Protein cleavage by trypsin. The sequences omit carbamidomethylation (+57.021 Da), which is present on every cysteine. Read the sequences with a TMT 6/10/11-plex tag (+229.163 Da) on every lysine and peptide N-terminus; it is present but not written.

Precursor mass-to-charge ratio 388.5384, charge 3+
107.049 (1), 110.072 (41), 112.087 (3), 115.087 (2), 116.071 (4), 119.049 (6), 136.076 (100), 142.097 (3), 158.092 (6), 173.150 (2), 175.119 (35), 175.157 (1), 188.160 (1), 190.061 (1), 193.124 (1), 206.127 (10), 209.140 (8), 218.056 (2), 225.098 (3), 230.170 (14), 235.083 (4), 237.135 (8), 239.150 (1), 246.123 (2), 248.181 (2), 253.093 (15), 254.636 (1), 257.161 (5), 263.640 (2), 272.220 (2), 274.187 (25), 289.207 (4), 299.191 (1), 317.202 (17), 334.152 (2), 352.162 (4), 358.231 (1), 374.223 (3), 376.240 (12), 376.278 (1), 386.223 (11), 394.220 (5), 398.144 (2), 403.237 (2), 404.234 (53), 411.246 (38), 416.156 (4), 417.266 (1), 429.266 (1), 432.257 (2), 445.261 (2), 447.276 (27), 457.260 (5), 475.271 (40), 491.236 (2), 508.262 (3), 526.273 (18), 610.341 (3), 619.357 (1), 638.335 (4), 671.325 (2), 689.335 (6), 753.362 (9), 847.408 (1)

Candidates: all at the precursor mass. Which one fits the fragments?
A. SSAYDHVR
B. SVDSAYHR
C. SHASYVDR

A fits best. Totals of matched b and y ions: 13 for A, 3 for B and 3 for C.

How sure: 0.99
Peak annotations: {"110.072": "Imm-H", "112.087": "Imm-R-NH3", "136.076": "Imm-Y", "158.092": "y1-NH3+", "175.119": "y1+", "206.127": "y3++", "209.140": "internal HV-CO", "225.098": "internal DH-CO", "230.170": "tag ion", "237.135": "internal HV", "253.093": "internal DH", "254.636": "y4-H2O++", "257.161": "y2-NH3+", "263.640": "y4++", "274.187": "y2+", "289.207": "a1+", "317.202": "b1+", "352.162": "internal DHV", "376.240": "a2+", "386.223": "b2-H2O+", "394.220": "y3-NH3+", "404.234": "b2+", "411.246": "y3+", "416.156": "internal YDH", "447.276": "a3+", "457.260": "b3-H2O+", "475.271": "b3+", "508.262": "y4-H2O+", "526.273": "y4+", "610.341": "a4+", "638.335": "b4+", "671.325": "y5-H2O+", "689.335": "y5+", "753.362": "b5+", "847.408": "y7+"}